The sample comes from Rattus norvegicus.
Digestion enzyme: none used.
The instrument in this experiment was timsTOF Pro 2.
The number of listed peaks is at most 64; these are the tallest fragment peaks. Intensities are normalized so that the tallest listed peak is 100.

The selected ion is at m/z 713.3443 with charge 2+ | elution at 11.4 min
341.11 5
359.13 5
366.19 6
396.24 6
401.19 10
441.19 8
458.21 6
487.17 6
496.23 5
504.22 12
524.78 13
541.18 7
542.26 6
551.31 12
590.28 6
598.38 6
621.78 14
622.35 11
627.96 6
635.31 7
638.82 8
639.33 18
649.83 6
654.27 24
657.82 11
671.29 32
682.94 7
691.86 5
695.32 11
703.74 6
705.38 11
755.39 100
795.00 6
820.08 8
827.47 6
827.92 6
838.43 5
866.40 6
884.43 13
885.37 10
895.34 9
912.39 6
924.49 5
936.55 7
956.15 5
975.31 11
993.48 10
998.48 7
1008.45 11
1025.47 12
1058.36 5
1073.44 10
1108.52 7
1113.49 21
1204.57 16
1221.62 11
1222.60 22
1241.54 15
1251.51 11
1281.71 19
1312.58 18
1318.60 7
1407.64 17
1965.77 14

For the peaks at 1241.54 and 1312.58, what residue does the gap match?
Here the gap is 71.04, a match for alanine (A) with its residue mass of 71.04.

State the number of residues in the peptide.
The peptide has 13 residues.

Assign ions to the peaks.
401.19 → y(4)
755.39 → y(7)
884.43 → y(8)
998.48 → y(9)
1113.49 → y(10)
1241.54 → y(11)
1312.58 → y(12)
542.26 → b(5)
671.29 → b(6)
1025.47 → b(9)
1221.62 → b(11)
866.40 → y(8)-H2O
654.27 → b(6)-NH3
1008.45 → b(9)-NH3
504.22 → b(9)-H2O(2+)
1204.57 → b(11)-NH3
487.17 → QDNE internal
551.31 → PEKPV internal
622.35 → PEKPVA internal

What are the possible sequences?
IAQDNEPEKPVAD (firm, 99%)

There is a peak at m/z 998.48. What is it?
m/z 998.48 is identified as y(9), representing the last 9 residues (NEPEKPVAD), charge 1+.